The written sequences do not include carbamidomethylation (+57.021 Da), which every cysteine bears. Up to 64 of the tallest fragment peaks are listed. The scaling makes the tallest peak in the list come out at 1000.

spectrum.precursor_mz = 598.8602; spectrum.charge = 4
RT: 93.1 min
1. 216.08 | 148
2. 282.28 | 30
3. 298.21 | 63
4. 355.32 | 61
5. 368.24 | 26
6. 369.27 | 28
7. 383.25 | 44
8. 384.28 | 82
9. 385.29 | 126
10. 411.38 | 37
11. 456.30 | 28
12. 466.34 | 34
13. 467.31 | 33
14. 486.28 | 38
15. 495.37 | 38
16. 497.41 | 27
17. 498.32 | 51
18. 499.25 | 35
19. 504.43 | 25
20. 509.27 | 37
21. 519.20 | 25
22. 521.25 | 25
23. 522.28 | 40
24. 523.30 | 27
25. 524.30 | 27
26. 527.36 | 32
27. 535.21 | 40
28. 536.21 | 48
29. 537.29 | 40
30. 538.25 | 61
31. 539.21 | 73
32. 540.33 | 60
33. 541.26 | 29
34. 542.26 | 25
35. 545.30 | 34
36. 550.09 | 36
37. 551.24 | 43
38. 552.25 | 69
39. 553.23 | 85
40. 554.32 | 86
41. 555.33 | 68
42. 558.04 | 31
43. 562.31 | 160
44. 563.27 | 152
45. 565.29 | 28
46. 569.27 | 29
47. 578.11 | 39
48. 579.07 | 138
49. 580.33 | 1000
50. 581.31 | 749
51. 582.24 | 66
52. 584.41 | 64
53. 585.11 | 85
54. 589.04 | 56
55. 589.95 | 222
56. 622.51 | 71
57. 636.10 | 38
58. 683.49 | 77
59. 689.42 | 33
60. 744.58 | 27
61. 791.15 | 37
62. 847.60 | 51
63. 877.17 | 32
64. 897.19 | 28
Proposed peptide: AAALSIIPTSTGAAKAVGLVLPELK with an M+1 precursor
Match confidence: low, 50%
Observed mass: 2391.412 Da (M+1 peak)
Ion assignments:
y4	486.28
b6	527.36
y18-H2O 3+ or y18-NH3 3+	579.07
y18 3+	585.11

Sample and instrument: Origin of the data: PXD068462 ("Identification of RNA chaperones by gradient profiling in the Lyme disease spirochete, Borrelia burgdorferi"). Sample origin: Borreliella burgdorferi. Recorded for this sample: run type: fraction series; strain: B31-5A4; material: cell lysate; medium: BSK-II medium; extract: glycerol gradient 10-40% fraction; fraction: fraction 4. Proteins were proteolysed with trypsin. MS2 spectra: CID, acquired on LTQ Orbitrap Velos. Fragments were measured at unit resolution, so match them within 0.5 m/z.